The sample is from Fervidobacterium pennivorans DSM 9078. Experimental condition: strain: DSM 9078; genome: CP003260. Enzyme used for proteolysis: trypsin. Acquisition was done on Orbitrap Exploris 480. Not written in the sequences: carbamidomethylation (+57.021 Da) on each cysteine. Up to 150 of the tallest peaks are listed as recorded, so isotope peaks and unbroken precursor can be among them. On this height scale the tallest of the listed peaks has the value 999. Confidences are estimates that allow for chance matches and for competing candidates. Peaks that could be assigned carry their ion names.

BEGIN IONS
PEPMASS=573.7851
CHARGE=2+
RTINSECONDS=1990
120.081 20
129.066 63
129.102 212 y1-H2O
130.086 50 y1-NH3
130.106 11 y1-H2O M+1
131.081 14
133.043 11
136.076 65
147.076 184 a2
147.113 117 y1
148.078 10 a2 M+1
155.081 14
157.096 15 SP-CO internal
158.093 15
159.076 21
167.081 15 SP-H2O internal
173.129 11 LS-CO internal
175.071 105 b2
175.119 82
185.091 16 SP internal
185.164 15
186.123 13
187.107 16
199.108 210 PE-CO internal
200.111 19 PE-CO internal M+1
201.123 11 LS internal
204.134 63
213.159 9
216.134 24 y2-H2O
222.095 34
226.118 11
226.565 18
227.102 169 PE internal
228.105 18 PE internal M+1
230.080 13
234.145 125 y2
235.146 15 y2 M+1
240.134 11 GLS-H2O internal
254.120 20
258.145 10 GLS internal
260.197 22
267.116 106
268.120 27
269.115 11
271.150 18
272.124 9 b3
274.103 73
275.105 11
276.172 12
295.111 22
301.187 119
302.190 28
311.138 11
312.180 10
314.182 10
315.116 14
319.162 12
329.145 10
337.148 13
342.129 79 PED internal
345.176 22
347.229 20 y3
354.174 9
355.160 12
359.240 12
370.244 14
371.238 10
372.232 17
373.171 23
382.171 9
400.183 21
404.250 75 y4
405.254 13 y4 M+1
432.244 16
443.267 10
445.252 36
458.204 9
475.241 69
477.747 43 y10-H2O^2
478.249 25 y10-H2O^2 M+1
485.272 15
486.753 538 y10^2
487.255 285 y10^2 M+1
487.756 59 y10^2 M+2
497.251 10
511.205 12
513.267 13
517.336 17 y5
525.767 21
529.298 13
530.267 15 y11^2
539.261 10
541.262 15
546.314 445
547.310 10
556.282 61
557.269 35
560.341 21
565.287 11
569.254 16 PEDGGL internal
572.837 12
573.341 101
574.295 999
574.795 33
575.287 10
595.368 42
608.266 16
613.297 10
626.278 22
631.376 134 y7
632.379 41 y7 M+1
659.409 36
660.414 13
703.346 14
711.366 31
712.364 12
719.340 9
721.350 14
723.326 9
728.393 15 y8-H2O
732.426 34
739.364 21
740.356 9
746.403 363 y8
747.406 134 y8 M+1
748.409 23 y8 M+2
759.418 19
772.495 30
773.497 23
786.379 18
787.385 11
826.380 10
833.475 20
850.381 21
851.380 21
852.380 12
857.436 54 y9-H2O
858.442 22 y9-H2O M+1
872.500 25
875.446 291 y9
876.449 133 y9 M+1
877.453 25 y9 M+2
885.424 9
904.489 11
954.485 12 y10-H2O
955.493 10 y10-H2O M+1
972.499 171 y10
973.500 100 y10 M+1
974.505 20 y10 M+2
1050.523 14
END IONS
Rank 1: SSPEDGGLGLSK (confident)
PTMs: none | Theoretical neutral mass: 1145.5564 Da | Share of listed intensity explained: 52% | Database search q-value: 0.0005 | Protein match: Na+/H+ antiporter (Ferpe_1143, H9UCK1) | Residues: 369-380 | Residues the ladder does not order: none